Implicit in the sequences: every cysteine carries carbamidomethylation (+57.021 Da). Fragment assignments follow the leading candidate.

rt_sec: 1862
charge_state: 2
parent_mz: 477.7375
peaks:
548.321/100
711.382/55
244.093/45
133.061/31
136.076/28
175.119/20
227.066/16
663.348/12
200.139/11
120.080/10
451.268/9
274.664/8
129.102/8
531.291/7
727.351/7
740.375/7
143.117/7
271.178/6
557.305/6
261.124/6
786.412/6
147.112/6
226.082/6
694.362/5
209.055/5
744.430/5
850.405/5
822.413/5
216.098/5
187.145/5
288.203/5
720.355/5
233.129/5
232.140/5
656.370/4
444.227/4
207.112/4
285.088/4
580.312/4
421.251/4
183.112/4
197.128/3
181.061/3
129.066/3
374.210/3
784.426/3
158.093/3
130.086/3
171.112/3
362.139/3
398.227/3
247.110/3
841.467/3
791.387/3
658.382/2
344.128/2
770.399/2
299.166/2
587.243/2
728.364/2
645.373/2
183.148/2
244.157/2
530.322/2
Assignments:
ion	m/z
y1 +R	175.119
y2 +L	288.203
y3 +Y	451.268
y4 +P	548.321
y4++	274.664
y5 +Y	711.382
b2 +DQ	244.093
y1-NH3	158.093
y2-NH3	271.178
y4-NH3	531.291
y5-NH3	694.362
y6-NH3	822.413
b2-H2O	226.082
b2-NH3	227.066
a2	216.098
internal YP-CO	233.129
internal YP	261.124
internal PYL	374.210
imm. Y	136.076
Plausible peptides: {"DQYPYLR": "98%"}
Mods: none
Molecular formula: C44H63N11O13
Share of listed intensity explained: 60%
Bonds covered: 5 of 6
Residues the ladder does not order: D1-Q2

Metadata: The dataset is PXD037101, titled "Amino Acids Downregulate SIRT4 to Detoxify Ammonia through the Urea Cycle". The sample originates from Mus musculus. Recorded for this sample: material: liver; extract: carbamyl-lysine peptide immunoenrichment. Protein digestion was performed with trypsin. Instrument: Orbitrap Fusion Lumos, HCD.